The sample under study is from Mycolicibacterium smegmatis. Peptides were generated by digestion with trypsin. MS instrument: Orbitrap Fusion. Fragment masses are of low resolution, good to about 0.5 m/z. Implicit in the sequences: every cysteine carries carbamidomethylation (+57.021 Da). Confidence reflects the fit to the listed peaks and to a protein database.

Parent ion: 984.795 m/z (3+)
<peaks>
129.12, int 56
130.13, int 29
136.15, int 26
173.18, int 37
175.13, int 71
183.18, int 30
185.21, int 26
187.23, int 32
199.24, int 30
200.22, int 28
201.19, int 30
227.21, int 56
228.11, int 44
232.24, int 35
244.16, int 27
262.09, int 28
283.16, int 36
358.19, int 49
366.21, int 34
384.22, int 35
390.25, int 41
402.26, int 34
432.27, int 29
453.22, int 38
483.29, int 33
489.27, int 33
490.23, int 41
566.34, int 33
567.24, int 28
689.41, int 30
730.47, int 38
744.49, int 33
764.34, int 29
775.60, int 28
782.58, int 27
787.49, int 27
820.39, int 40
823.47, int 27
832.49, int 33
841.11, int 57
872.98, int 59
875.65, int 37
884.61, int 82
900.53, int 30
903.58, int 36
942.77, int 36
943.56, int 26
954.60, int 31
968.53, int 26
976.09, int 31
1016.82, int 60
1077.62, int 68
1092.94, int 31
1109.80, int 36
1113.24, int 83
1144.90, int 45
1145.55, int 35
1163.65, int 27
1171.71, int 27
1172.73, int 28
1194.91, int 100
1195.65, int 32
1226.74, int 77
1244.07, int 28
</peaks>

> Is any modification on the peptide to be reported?
Yes. To report: oxidation on M20.

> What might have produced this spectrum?
AGATTVYAWGDDVRPDGQLM(+15.99)ANTWQGR
Certainty: 0.99

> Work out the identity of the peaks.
[(1226.74, "y21^2"), (175.13, "y1"), (1016.82, "y18^2"), (872.98, "y15^2"), (129.12, "b2"), (1109.80, "y19^2"), (232.24, "y2"), (402.26, "b5"), (832.49, "y7"), (823.47, "y14^2"), (136.15, "immonium Y")]